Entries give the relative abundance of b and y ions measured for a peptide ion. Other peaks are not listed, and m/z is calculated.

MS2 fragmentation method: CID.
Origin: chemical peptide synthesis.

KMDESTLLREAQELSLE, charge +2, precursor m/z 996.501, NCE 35
Masse 922.975 Int. 100 [b16++]
Masse 822.917 Int. 73 [b14++]
Masse 866.433 Int. 38 [b15++]
Masse 866.934 Int. 24 [y15++]
Masse 1074.561 Int. 22 [b9]
Masse 766.375 Int. 16 [b13++]
Masse 809.420 Int. 16 [y14++]
Masse 1274.641 Int. 15 [b11]
Masse 1402.699 Int. 15 [b12]
Masse 1187.627 Int. 11 [y10]
Masse 1617.833 Int. 10 [y14]
Masse 805.376 Int. 9 [b7]
Masse 918.441 Int. 9 [y8]
Masse 1203.604 Int. 8 [b10]
Masse 1531.742 Int. 8 [b13]
Masse 1488.790 Int. 7 [y13]
Masse 701.383 Int. 5 [y12++]
Masse 932.454 Int. 5 [y16++]
Masse 1300.711 Int. 5 [y11]
Masse 1732.860 Int. 5 [y15]
Masse 375.170 Int. 4 [b3]
Masse 1401.758 Int. 4 [y12]
Masse 692.292 Int. 3 [b6]
Masse 718.362 Int. 3 [y6]
Masse 1644.826 Int. 3 [b14]
Masse 461.261 Int. 2 [y4]
Masse 590.303 Int. 2 [y5]
Masse 637.824 Int. 2 [b11++]
Masse 744.899 Int. 2 [y13++]
Masse 789.399 Int. 2 [y7]
Masse 1863.900 Int. 2 [y16]
Masse 504.212 Int. 1 [b4]
Masse 591.244 Int. 1 [b5]

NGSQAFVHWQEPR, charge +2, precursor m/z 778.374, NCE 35
Masse 852.411 Int. 100 [y6]
Masse 715.352 Int. 69 [y5]
Masse 1284.576 Int. 51 [b11]
Masse 951.480 Int. 43 [y7]
Masse 841.395 Int. 36 [b8]
Masse 1098.548 Int. 36 [y8]
Masse 272.172 Int. 31 [y2]
Masse 692.841 Int. 26 [y11++]
Masse 1169.585 Int. 24 [y9]
Masse 721.352 Int. 23 [y12++]
Masse 1027.474 Int. 20 [b9]
Masse 529.273 Int. 18 [y4]
Masse 1155.533 Int. 16 [b10]
Masse 704.336 Int. 14 [b7]
Masse 649.325 Int. 13 [y10++]
Masse 401.214 Int. 9 [y3]
Masse 514.241 Int. 7 [b9++]
Masse 1297.644 Int. 7 [y10]
Masse 605.268 Int. 6 [b6]
Masse 549.778 Int. 5 [y8++]
Masse 585.296 Int. 5 [y9++]
Masse 458.199 Int. 4 [b5]
Masse 476.243 Int. 3 [y7++]
Masse 387.162 Int. 2 [b4]
Masse 426.709 Int. 2 [y6++]
Masse 578.270 Int. 2 [b10++]
Masse 642.791 Int. 2 [b11++]
Masse 1381.628 Int. 2 [b12]

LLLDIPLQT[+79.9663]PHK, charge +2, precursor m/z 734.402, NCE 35
Masse 900.434 Int. 100 [y7]
Masse 455.286 Int. 28 [b4]
Masse 568.370 Int. 28 [b5]
Masse 621.318 Int. 20 [y10++]
Masse 1013.518 Int. 8 [y8]
Masse 1128.545 Int. 8 [y9]
Masse 803.381 Int. 6 [y6]
Masse 227.175 Int. 5 [b2]
Masse 507.263 Int. 5 [y8++]
Masse 677.860 Int. 5 [y11++]
Masse 340.259 Int. 4 [b3]
Masse 450.721 Int. 4 [y7++]
Masse 562.238 Int. 4 [y4]
Masse 690.297 Int. 4 [y5]
Masse 1321.692 Int. 4 [b11]
Masse 381.224 Int. 3 [y3]
Masse 564.776 Int. 3 [y9++]
Masse 906.566 Int. 3 [b8]
Masse 1241.629 Int. 3 [y10]
Masse 661.349 Int. 2 [b11++]
Masse 665.423 Int. 2 [b6]
Masse 284.172 Int. 1 [y2]
Masse 778.507 Int. 1 [b7]

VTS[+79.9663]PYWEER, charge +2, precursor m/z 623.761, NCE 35
Masse 879.400 Int. 100 [y6]
Masse 574.226 Int. 84 [y8++]
Masse 1046.398 Int. 44 [y7]
Masse 433.204 Int. 41 [y3]
Masse 304.162 Int. 37 [y2]
Masse 368.122 Int. 25 [b3]
Masse 523.703 Int. 19 [y7++]
Masse 201.123 Int. 11 [b2]
Masse 782.347 Int. 10 [y5]
Masse 440.203 Int. 9 [y6++]
Masse 619.283 Int. 7 [y4]
Masse 814.317 Int. 4 [b6]
Masse 1147.446 Int. 4 [y8]
Masse 1072.402 Int. 3 [b8]
Masse 943.360 Int. 2 [b7]

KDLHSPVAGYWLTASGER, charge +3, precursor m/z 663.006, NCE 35
Masse 684.359 Int. 100 [b12++]
Masse 620.300 Int. 89 [y6]
Masse 627.817 Int. 77 [b11++]
Masse 770.401 Int. 46 [b14++]
Masse 534.777 Int. 43 [b10++]
Masse 733.384 Int. 40 [y7]
Masse 734.883 Int. 37 [b13++]
Masse 519.252 Int. 36 [y5]
Masse 813.917 Int. 36 [b15++]
Masse 448.215 Int. 35 [y4]
Masse 919.463 Int. 20 [y8]
Masse 361.183 Int. 19 [y3]
Masse 1068.547 Int. 13 [b10]
Masse 703.857 Int. 9 [y13++]
Masse 581.304 Int. 8 [b5]
Masse 424.735 Int. 7 [b8++]
Masse 460.235 Int. 7 [y8++]
Masse 570.278 Int. 7 [y10++]
Masse 872.444 Int. 6 [y16++]
Masse 929.958 Int. 6 [y17++]
Masse 605.796 Int. 5 [y11++]
Masse 747.373 Int. 5 [y14++]
Masse 777.425 Int. 5 [b7]
Masse 905.484 Int. 5 [b9]
Masse 906.949 Int. 5 [b17++]
Masse 389.216 Int. 4 [b7++]
Masse 453.246 Int. 4 [b9++]
Masse 494.272 Int. 4 [b4]
Masse 541.767 Int. 4 [y9++]
Masse 815.902 Int. 4 [y15++]
Masse 842.428 Int. 4 [b16++]
Masse 848.462 Int. 4 [b8]
Masse 304.162 Int. 3 [y2]
Masse 655.330 Int. 3 [y12++]
Masse 1139.548 Int. 3 [y10]
Masse 1254.627 Int. 3 [b11]
Masse 244.129 Int. 2 [b2]
Masse 367.196 Int. 2 [y7++]
Masse 678.357 Int. 2 [b6]
Masse 1082.526 Int. 2 [y9]
Masse 357.213 Int. 1 [b3]
Masse 1210.585 Int. 1 [y11]

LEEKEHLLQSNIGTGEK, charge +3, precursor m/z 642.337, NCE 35
Masse 805.405 Int. 100 [y8]
Masse 933.464 Int. 84 [y9]
Masse 766.373 Int. 70 [b6]
Masse 440.232 Int. 61 [b7++]
Masse 383.690 Int. 58 [b6++]
Masse 491.246 Int. 50 [y5]
Masse 560.803 Int. 48 [b9++]
Masse 1046.548 Int. 46 [y10]
Masse 496.774 Int. 44 [b8++]
Masse 718.373 Int. 43 [y7]
Masse 841.939 Int. 43 [y15++]
Masse 604.330 Int. 42 [y6]
Masse 889.950 Int. 40 [b16++]
Masse 879.457 Int. 28 [b7]
Masse 713.370 Int. 17 [y13++]
Masse 992.541 Int. 17 [b8]
Masse 717.883 Int. 16 [b12++]
Masse 523.777 Int. 14 [y10++]
Masse 629.314 Int. 14 [b5]
Masse 580.320 Int. 12 [y11++]
Masse 661.341 Int. 12 [b11++]
Masse 500.271 Int. 9 [b4]
Masse 825.428 Int. 9 [b15++]
Masse 434.225 Int. 8 [y4]
Masse 648.849 Int. 8 [y12++]
Masse 1159.632 Int. 8 [y11]
Masse 333.177 Int. 7 [y3]
Masse 467.235 Int. 7 [y9++]
Masse 796.918 Int. 7 [b14++]
Masse 372.177 Int. 4 [b3]
Masse 243.134 Int. 3 [b2]
Masse 746.394 Int. 3 [b13++]
Masse 777.418 Int. 3 [y14++]
Masse 1120.600 Int. 3 [b9]
Masse 276.155 Int. 2 [y2]
Masse 315.161 Int. 2 [b5++]
Masse 906.460 Int. 2 [y16++]

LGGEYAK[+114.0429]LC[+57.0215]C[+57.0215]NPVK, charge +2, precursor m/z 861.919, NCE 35
Masse 777.338 Int. 100 [y6]
Masse 890.422 Int. 96 [y7]
Masse 805.377 Int. 92 [y13++]
Masse 833.415 Int. 87 [b7]
Masse 1132.560 Int. 64 [y8]
Masse 1203.597 Int. 48 [y9]
Masse 946.499 Int. 34 [b8]
Masse 683.834 Int. 25 [y10++]
Masse 617.308 Int. 23 [y5]
Masse 343.234 Int. 22 [y3]
Masse 776.866 Int. 21 [y12++]
Masse 788.866 Int. 19 [b13++]
Masse 1380.604 Int. 18 [b11]
Masse 748.355 Int. 17 [y11++]
Masse 1366.661 Int. 16 [y10]
Masse 520.240 Int. 14 [b5]
Masse 1106.530 Int. 14 [b9]
Masse 591.277 Int. 13 [b6]
Masse 602.302 Int. 13 [y9++]
Masse 457.277 Int. 12 [y4]
Masse 1266.561 Int. 11 [b10]
Masse 1576.725 Int. 11 [b13]
Masse 739.332 Int. 10 [b12++]
Masse 417.211 Int. 7 [b7++]
Masse 473.753 Int. 7 [b8++]
Masse 566.784 Int. 7 [y8++]
Masse 357.177 Int. 6 [b4]
Masse 633.784 Int. 6 [b10++]
Masse 1477.656 Int. 2 [b12]

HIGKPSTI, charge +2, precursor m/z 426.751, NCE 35
Masse 602.351 Int. 100 [y6]
Masse 251.150 Int. 55 [b2]
Masse 417.234 Int. 42 [y4]
Masse 715.435 Int. 23 [y7]
Masse 361.203 Int. 10 [b7++]
Masse 233.150 Int. 3 [y2]
Masse 436.267 Int. 3 [b4]
Masse 620.352 Int. 3 [b6]
Masse 301.679 Int. 2 [y6++]
Masse 310.679 Int. 1 [b6++]